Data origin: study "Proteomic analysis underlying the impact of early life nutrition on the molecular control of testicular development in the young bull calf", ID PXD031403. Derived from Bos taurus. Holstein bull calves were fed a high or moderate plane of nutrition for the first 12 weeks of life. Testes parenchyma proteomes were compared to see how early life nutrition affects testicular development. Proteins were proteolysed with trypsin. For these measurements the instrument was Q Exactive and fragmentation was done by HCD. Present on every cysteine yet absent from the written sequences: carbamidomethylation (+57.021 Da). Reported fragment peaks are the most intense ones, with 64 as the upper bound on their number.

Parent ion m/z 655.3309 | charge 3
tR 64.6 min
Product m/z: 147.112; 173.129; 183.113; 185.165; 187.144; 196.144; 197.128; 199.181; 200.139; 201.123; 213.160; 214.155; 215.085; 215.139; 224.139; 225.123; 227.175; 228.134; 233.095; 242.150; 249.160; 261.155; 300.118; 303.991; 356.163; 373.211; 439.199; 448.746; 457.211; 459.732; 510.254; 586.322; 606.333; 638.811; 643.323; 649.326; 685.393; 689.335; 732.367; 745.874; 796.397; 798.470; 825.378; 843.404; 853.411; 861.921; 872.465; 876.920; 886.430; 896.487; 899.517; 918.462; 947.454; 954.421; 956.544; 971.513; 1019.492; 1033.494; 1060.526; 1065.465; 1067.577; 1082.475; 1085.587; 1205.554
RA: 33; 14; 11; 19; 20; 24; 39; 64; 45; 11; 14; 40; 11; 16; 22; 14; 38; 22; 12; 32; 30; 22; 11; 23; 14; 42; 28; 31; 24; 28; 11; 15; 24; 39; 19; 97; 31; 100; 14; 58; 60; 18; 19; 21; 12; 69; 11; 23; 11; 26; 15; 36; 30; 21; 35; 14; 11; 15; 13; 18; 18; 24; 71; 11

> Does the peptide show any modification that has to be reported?
None.

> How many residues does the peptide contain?
The peptide has 17 residues.

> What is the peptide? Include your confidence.
QLMTLTSELSQARDENK
Chance of being right: 0.99

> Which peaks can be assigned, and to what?
147.11 is y1, 261.16 is y2, 732.37 is y6, 947.45 is y8, 1060.53 is y9, 638.81 is y11^2, 689.34 is y12^2, 745.87 is y13^2, 796.40 is y14^2, 861.92 is y15^2, 918.46 is y16^2, 242.15 is b2, 643.32 is y5-H2O, 843.40 is y7-NH3, 853.41 is y15-NH3^2, 224.14 is b2-H2O, 225.12 is b2-NH3, 356.16 is b3-NH3, 457.21 is b4-NH3, 886.43 is b8-H2O, 214.16 is a2, 649.33 is p-H2O^3, 173.13 is internal LS-CO, 183.11 is internal LS-H2O, 187.14 is internal TL-CO, 197.13 is internal TL-H2O, 201.12 is internal LS, 215.09 is internal MT-H2O, 215.14 is internal TL, 233.10 is internal MT

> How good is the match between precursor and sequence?
Calculated m/z 655.3300 implies an error of +1.4 ppm.

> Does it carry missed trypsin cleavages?
1 missed: after R13.

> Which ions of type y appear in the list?
y1, y2, y6, y8, y9, y11, y12, y13, y14, y15 and y16.